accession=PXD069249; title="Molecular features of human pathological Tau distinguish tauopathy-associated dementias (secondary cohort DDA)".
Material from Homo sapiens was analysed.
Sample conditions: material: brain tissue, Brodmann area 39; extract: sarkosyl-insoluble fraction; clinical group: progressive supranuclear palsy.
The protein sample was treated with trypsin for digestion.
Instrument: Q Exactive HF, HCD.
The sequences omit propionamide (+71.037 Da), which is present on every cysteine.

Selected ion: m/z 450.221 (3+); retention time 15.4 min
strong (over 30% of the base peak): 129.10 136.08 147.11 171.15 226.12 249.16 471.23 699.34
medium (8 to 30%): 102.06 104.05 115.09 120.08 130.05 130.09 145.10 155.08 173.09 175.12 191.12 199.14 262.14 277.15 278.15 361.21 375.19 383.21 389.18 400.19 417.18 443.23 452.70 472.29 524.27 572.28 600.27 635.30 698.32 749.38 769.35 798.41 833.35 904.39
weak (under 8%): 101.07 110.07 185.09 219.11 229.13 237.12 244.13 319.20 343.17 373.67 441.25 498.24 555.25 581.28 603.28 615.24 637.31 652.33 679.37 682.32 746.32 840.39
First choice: RGEGAEPQYVDK
Confidence in the match: almost certain, 99%
Mods: none; Backbone bonds with an ion: 9 of 11; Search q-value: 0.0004; Protein match: Fructosamine-3-kinase (FN3K, Q9H479); Position in protein: 131-142; Order not fixed by the main ion series: R1-E3
Assigned peaks:
| m/z | ion |
|---|---|
| 101.07 | Q immonium |
| 102.06 | E immonium |
| 129.10 | y1-H2O |
| 130.09 | y1-NH3 |
| 136.08 | Y immonium |
| 147.11 | y1 |
| 244.13 | y2-H2O |
| 262.14 | y2 |
| 343.17 | b3 |
| 361.21 | y3 |
| 375.19 | y6(2+) |
| 389.18 | internal PQY |
| 400.19 | b4 |
| 443.23 | a5 |
| 471.23 | b5 |
| 524.27 | y4 |
| 572.28 | a6 |
| 600.27 | b6 |
| 603.28 | internal PQYVD |
| 635.30 | y5-NH3 |
| 652.33 | y5 |
| 749.38 | y6 |